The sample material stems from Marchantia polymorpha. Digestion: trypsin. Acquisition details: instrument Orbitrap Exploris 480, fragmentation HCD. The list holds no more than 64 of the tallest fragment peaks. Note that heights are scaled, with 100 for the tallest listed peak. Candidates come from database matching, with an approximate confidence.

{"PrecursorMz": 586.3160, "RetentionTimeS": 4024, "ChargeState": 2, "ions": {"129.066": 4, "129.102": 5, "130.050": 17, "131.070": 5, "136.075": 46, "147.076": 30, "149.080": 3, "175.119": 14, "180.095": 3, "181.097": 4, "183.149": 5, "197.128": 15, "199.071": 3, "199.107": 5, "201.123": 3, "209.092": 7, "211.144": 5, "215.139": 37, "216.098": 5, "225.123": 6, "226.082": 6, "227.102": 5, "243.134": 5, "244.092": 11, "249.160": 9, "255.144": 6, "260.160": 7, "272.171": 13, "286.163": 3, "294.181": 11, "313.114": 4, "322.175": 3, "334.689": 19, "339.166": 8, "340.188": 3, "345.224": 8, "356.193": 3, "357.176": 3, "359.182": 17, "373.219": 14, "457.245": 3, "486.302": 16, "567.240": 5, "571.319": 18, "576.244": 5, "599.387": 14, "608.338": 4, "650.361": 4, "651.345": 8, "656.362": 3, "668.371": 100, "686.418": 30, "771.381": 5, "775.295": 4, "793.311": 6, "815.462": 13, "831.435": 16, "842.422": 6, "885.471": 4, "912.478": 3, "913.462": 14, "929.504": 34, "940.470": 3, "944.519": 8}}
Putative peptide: EINESLLTPR, probability 99%
PTMs: none
Chemical formula: C50H86N14O18
Calculated mass: 1170.6245 Da
Error: -6.0 ppm
Bonds covered: 8 of 9
Taxon: Marchantia polymorpha
Observed mass: 1170.617 Da
Peak annotations: y_1 at 175.119 | y_2 at 272.171 | y_3 at 373.219 | y_4 at 486.302 | y_5 at 599.387 | y_6 at 686.418 | y_7 at 815.462 | y_8 at 929.504 | b_2 at 243.134 | b_3 at 357.176 | y_2-NH3 at 255.144 | y_3-NH3 at 356.193 | y_8-NH3 at 912.478 | b_2-H2O at 225.123 | b_3-H2O at 339.166 | a_2 at 215.139